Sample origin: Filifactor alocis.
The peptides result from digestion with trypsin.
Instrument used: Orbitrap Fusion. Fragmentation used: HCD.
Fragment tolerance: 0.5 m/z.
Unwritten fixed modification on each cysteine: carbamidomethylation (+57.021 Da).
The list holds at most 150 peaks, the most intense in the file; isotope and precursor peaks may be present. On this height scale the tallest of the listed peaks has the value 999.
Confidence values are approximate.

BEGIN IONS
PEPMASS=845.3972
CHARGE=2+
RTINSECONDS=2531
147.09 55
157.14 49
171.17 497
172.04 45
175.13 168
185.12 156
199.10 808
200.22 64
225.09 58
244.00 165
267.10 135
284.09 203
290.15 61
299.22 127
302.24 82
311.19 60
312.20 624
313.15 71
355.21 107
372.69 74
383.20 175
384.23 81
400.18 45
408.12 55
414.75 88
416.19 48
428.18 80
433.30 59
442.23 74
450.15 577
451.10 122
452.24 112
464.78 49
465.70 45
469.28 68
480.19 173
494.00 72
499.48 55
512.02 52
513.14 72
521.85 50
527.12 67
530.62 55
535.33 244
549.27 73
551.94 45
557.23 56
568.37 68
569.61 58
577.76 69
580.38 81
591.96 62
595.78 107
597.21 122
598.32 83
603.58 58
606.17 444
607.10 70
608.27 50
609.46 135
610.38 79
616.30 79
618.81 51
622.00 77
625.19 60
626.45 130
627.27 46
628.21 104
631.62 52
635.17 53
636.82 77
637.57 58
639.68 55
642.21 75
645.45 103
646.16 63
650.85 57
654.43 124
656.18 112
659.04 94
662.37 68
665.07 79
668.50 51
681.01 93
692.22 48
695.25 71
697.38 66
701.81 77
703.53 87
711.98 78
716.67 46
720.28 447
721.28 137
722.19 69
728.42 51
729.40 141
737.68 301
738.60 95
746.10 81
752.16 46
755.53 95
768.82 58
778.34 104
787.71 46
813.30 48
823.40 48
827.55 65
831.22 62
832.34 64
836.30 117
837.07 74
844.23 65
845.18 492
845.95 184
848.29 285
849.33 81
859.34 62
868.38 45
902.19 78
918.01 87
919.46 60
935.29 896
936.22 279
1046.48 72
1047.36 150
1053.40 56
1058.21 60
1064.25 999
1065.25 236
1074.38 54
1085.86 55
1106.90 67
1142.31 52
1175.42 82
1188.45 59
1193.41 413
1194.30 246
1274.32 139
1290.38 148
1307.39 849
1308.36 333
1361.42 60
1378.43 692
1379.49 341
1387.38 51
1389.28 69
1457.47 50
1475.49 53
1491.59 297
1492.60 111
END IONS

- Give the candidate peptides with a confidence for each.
  VVLANEESQNGVCDR
Assignment confidence: 99%

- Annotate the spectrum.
  y9+ 1064.25, y8+ 935.29, y11+ 1307.39, b2+ 199.10, y12+ 1378.43, b3+ 312.20, y3+ 450.15, a2+ 171.17, y6+ 720.28, y5+ 606.17, y10+ 1193.41, y12+ isotope 1379.49, y11+ isotope 1308.36, y13+ 1491.59, y7+ 848.29, y8+ isotope 936.22, y10+ isotope 1194.30, y9+ isotope 1065.25, a3+ 284.09, b4+ 383.20, b5-NH3+ 480.19, y1+ 175.13, y9-NH3+ 1047.36, y11-NH3+ 1290.38, y6+ isotope 721.28, y11++ 654.43, y10++ 597.21, y3+ isotope 451.10, p-H2O++ 836.30, y13+ isotope 1492.60, a4+ 355.21, y10-H2O+ 1175.42, y7+ isotope 849.33, y4+ 549.27, y5+ isotope 607.10, a5+ 469.28, y7-NH3+ 831.22, y2+ 290.15, y12-NH3+ 1361.42

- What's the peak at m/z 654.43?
  The ion at m/z 654.43 is y11++, corresponding to the last 11 residues (NEESQNGVCDR), charge 2+.

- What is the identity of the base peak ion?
  The peak at m/z 1064.25 comes from y9+, that is, the last 9 residues (ESQNGVCDR), charge 1+.

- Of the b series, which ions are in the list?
  b2, b3 and b4.

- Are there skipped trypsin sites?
  None.